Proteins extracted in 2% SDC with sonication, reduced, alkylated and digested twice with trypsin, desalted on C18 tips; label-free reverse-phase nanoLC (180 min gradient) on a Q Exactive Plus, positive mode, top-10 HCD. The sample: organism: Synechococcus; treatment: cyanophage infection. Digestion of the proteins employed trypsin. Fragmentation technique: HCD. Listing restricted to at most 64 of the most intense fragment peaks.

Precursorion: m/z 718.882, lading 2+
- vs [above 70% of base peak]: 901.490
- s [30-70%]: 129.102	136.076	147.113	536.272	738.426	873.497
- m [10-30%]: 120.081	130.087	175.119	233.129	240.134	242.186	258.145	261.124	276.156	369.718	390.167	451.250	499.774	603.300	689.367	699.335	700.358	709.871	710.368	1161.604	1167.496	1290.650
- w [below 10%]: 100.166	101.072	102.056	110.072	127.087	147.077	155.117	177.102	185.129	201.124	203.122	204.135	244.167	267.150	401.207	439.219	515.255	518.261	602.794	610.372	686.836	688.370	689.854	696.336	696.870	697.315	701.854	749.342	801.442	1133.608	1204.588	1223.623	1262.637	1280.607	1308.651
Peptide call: (cam)-RPVTVQYPYEK (fair, 70%) or something else (speculative, 30%)
Peak labels:
mz,ion
901.490,b7
536.272,y4
129.102,y1-H2O
738.426,b6
136.076,immonium Y
147.113,y1
873.497,a7
276.156,y2
1290.650,b10
258.145,y2-H2O
710.368,precursor-NH3++
1161.604,b9
390.167,int. PYE
130.087,y1-NH3
233.129,int. YP-CO
699.335,y5
709.871,precursor-H2O++
261.124,int. YP
451.250,b7++
369.718,b6++
499.774,b8++
688.370,int. PVTVQY
102.056,immonium E
610.372,b5
1223.623,y10
101.072,immonium Q
1133.608,a9
518.261,y4-H2O
439.219,y3
201.124,int. VT